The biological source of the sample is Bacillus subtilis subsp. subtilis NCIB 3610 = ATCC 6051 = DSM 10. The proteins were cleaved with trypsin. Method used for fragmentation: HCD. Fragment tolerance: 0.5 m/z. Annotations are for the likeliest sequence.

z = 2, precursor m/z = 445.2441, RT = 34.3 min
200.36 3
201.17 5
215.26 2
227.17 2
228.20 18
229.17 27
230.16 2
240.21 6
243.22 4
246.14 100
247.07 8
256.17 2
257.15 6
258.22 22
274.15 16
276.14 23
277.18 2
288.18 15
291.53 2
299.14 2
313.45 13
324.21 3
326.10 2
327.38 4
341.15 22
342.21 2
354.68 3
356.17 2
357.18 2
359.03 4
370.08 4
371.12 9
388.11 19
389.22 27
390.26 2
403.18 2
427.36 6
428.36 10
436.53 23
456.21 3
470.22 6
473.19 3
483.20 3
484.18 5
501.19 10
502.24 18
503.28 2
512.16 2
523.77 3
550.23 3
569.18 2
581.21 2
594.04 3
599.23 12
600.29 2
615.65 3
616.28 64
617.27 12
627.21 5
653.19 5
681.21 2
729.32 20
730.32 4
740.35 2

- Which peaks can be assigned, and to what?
  246.14 (a2), 274.15 (b2), 276.14 (y2), 370.08 (b3-H2O), 371.12 (b3-NH3), 388.11 (b3), 389.22 (y3), 390.26 (y3 isotope), 436.53 (parent-H2O++), 473.19 (a4), 483.20 (b4-H2O), 501.19 (b4), 502.24 (y4), 503.28 (y4 isotope), 616.28 (y5), 617.27 (y5 isotope), 729.32 (y6), 730.32 (y6 isotope)

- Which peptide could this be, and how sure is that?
  C[Carbamidomethyl]LNLLEK (prob. 99%)